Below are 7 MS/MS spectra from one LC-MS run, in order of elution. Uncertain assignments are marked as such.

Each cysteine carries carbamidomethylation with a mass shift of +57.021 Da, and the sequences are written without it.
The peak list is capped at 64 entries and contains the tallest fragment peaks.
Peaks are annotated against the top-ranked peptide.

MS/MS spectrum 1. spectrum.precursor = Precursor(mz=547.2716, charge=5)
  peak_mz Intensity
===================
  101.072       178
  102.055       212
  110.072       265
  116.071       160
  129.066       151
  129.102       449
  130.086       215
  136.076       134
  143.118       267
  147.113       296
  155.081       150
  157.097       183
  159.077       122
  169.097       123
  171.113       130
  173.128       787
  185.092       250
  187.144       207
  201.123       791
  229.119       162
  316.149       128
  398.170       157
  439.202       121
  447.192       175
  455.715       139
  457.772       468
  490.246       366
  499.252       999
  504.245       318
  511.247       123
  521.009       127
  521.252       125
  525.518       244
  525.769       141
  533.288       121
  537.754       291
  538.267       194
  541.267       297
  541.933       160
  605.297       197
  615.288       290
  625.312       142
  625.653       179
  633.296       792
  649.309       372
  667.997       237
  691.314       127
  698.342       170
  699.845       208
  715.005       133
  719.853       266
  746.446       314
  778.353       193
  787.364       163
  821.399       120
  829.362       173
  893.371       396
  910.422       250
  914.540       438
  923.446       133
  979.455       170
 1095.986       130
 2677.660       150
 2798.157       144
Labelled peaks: 147.113 (y_1 +K), 746.446 (y_6), 914.540 (y_8 +PA), 457.772 (y_8++), 625.312 (y_19+++), 667.997 (y_21+++ +GA), 129.066 (b_2 +GA), 633.296 (b_7), 787.364 (b_9 +PG), 129.102 (y_1-H2O), 130.086 (y_1-NH3), 615.288 (b_7-H2O), 101.072 (a_2), 605.297 (a_7), 110.072 (imm(H))
Proposed peptides:
  GASRSSSPGAGGGHSTSTSTSPATTLQRK isolated at M+1 [highly likely, 90%]

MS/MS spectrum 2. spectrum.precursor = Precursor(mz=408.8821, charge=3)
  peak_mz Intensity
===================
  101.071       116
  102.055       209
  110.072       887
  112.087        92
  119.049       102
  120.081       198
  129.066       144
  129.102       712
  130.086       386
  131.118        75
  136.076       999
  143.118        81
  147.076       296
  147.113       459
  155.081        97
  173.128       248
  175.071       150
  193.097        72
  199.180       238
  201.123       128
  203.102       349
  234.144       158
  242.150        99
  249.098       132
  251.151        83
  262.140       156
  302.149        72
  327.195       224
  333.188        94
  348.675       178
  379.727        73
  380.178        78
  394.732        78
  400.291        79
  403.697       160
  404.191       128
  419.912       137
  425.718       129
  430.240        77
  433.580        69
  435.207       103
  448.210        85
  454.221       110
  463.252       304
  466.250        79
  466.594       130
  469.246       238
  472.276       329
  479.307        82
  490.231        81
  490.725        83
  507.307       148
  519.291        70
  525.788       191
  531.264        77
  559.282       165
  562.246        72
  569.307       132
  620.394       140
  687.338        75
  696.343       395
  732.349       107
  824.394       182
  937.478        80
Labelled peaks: 430.240 (y_4), 559.282 (y_5 +E), 696.343 (y_6 +H), 348.675 (y_6++), 824.394 (y_7 +Q), 937.478 (y_8 +L), 469.246 (y_8++), 525.788 (y_9++ +I), 569.307 (y_10++ +S), 175.071 (b_2 +SS), 403.697 (y_7-H2O++), 404.191 (y_7-NH3++), 147.076 (a_2), 101.071 (imm(Q)), 102.055 (imm(E)), 110.072 (imm(H)), 112.087 (imm(R-NH3))
Proposed peptides:
  SSILQHERPAS [almost certain, 99%]

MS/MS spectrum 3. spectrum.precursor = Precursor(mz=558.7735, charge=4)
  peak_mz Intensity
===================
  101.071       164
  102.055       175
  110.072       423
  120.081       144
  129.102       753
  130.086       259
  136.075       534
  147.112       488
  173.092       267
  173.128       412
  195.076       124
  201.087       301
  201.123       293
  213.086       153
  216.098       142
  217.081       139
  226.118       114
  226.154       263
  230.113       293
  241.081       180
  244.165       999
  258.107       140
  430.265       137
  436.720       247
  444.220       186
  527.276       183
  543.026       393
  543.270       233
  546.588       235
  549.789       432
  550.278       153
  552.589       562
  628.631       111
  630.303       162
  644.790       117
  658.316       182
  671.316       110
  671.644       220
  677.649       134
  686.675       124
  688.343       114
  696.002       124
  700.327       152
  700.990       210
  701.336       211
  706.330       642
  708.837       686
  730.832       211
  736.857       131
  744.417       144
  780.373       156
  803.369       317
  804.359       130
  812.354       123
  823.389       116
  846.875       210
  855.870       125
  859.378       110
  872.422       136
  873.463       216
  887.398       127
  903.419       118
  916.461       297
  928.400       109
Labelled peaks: 147.112 (y_1 +K), 244.165 (y_2 +P), 859.378 (y_7), 706.330 (y_17+++), 201.123 (b_2 +LS), 129.102 (y_1-H2O), 130.086 (y_1-NH3), 226.154 (y_2-H2O), 903.419 (b_15-H2O++), 173.128 (a_2), 101.071 (imm(Q)), 102.055 (imm(E)), 110.072 (imm(H)), 136.075 (imm(Y))
Proposed peptides:
  LSQEQHRIQHNSDYSYPK isolated at M+2 [more likely than not, 80%]
  other [less likely, 20%]

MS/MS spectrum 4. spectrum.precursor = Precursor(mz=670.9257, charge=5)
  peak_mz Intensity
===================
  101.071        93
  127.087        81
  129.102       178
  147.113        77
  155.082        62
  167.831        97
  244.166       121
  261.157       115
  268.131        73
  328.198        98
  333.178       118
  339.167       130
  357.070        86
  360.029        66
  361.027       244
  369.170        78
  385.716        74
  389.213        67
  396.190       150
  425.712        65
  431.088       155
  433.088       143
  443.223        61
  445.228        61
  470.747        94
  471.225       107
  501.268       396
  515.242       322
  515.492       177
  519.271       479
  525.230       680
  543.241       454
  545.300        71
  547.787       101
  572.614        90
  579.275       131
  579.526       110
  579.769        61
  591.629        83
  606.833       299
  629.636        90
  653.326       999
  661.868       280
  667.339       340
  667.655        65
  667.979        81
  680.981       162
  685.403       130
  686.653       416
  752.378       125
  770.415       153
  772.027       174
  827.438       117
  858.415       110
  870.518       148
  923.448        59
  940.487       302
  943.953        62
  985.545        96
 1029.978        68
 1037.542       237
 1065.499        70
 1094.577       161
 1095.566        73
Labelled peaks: 147.113 (y_1 +K), 261.157 (y_3 +GG), 389.213 (y_4 +Q), 545.300 (y_6 +GV), 770.415 (y_8 +PQ), 385.716 (y_8++), 827.438 (y_9 +G), 940.487 (y_10 +P[Oxidation]), 470.747 (y_10++), 1037.542 (y_11 +P), 519.271 (y_11++), 1094.577 (y_12 +G), 547.787 (y_12++), 369.170 (b_8++), 425.712 (b_9++ +L), 667.339 (b_15++), 445.228 (b_15+++), 752.378 (b_17++ +P[Oxidation]G), 858.415 (b_19++ +PD), 572.614 (b_19+++), 591.629 (b_20+++ +G), 943.953 (b_21++ +N), 629.636 (b_21+++), 667.655 (b_22+++ +N), 686.653 (b_23+++ +G), 772.027 (b_26+++ +AQG), 129.102 (y_1-H2O), 923.448 (y_10-NH3), 268.131 (internal P[Oxidation]GP), 339.167 (internal AP[Oxidation]GP), 396.190 (internal QGPP[Oxidation]), 101.071 (imm(Q))
Proposed peptides:
  NGDKGHAGLAGARGAP[Oxidation]GPDGNNGAQGPP[Oxidation]GPQGVQGGK [more likely than not, 70%]
  other [less likely, 30%]

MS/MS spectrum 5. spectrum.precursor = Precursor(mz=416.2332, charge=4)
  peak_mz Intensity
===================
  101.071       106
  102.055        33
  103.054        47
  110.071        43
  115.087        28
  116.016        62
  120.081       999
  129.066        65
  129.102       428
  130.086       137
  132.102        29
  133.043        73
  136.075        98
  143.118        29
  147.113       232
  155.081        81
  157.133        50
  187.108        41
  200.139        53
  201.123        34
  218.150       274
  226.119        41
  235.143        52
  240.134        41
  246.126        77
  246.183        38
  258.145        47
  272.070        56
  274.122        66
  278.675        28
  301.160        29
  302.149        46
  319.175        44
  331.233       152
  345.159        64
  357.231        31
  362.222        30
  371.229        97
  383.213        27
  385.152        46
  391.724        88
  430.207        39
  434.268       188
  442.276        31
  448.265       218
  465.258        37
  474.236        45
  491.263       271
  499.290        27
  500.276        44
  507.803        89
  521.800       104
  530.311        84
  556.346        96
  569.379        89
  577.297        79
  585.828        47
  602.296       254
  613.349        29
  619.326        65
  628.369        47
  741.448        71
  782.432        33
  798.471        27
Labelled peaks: 147.113 (y_1 +K), 218.150 (y_2 +A), 331.233 (y_3 +L), 491.263 (y_4 +C), 619.326 (y_5 +Q), 258.145 (b_2 +KE), 371.229 (b_3 +L), 500.276 (b_4 +E), 628.369 (b_5 +K), 741.448 (b_6 +I), 448.265 (b_8++ +PG), 521.800 (b_9++ +F), 585.828 (b_10++ +Q), 129.102 (y_1-H2O), 130.086 (y_1-NH3), 200.139 (y_2-H2O), 201.123 (y_2-NH3), 474.236 (y_4-NH3), 602.296 (y_5-NH3), 240.134 (b_2-H2O), 362.222 (b_6-H2O++), 155.081 (internal PG), 246.126 (internal CL-CO), 274.122 (internal CL), 302.149 (internal PGF), 345.159 (internal CLA), 430.207 (internal PGFQ), 101.071 (imm(Q)), 102.055 (imm(E)), 120.081 (imm(F)), 133.043 (imm(C(cam)))
Proposed peptides:
  KELEKIPGFQCLAK isolated at M+1 [almost certain, 99%]

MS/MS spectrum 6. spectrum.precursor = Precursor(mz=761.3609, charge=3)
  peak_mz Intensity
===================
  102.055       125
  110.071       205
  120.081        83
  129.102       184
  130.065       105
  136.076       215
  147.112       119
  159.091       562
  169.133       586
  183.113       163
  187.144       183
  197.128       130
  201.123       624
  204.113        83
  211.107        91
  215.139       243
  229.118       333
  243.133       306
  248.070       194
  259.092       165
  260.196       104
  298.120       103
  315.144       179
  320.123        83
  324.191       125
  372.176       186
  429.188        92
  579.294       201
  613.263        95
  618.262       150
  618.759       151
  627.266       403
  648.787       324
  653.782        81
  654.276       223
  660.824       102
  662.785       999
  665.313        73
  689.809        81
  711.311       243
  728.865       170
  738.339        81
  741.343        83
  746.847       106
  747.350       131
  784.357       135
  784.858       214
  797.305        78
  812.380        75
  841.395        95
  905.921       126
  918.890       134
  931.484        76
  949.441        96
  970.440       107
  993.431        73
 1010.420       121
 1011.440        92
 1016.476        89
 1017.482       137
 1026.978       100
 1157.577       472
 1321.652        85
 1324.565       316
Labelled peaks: 147.112 (y_1 +K), 260.196 (y_2 +L), 931.484 (y_8), 1157.577 (y_10 +PE), 579.294 (y_10++), 660.824 (y_11++ +Y), 784.357 (y_13++ +SC), 229.118 (b_2 +EV), 129.102 (y_1-H2O), 1017.482 (y_17-H2O++), 211.107 (b_2-H2O), 324.191 (b_3-H2O), 102.055 (a_1), 201.123 (a_2), 372.176 (internal LEE), 136.076 (imm(Y)), 784.858 (y_13++ M+1)
Proposed peptides:
  EVLEEISCYPENNDAKELK isolated at M+2 [highly likely, 90%]

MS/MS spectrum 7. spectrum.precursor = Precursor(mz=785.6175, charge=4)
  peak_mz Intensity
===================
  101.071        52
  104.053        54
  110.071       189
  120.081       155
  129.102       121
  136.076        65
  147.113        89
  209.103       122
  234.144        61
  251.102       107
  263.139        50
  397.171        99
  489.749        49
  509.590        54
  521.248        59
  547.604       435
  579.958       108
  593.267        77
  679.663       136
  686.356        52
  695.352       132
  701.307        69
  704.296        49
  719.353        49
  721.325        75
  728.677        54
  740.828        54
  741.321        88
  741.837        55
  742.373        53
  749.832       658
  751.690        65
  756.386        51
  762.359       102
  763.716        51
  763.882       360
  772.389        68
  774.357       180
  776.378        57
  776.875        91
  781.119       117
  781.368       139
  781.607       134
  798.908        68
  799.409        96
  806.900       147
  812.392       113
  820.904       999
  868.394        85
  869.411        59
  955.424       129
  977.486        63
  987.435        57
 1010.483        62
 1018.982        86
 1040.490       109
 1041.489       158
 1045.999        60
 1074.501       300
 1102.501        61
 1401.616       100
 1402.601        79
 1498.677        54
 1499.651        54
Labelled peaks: 147.113 (y_1 +K), 234.144 (y_2 +S), 593.267 (y_5 +NMN), 721.325 (y_6 +Q), 868.394 (y_7 +F), 955.424 (y_8 +S), 1102.501 (y_9 +F), 1401.616 (y_12 +PSD), 701.307 (y_12++), 1498.677 (y_13 +P), 749.832 (y_13++), 209.103 (b_2 +AH), 695.352 (b_11++), 763.882 (b_12++ +H), 509.590 (b_12+++), 820.904 (b_13++ +N), 547.604 (b_13+++), 579.958 (b_14+++ +P), 1018.982 (b_17++ +PSD), 679.663 (b_17+++), 728.677 (b_18+++ +F), 129.102 (y_1-H2O), 704.296 (y_6-NH3), 740.828 (y_13-H2O++), 741.321 (y_13-NH3++), 686.356 (b_11-H2O++), 812.392 (b_13-NH3++), 1010.483 (b_17-NH3++), 781.119 (precursor-NH3++++), 397.171 (internal PPSD), 101.071 (imm(Q)), 104.053 (imm(M)), 110.071 (imm(H)), 120.081 (imm(F)), 136.076 (imm(Y)), 781.368 (precursor-NH3++++ M+1)
Proposed peptides:
  AHRTEFYRNLTHNPPSDFSFQNMNSK isolated at M+1 [almost certain, 99%]

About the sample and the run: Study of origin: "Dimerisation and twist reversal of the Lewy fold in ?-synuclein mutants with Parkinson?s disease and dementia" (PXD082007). The sample was prepared from Homo sapiens. Recorded for this sample: material: brain; extract: sarkosyl-insoluble fraction; method: label-free LC-MS/MS, Q Exactive Plus. Protease: trypsin. The spectra were recorded with HCD fragmentation.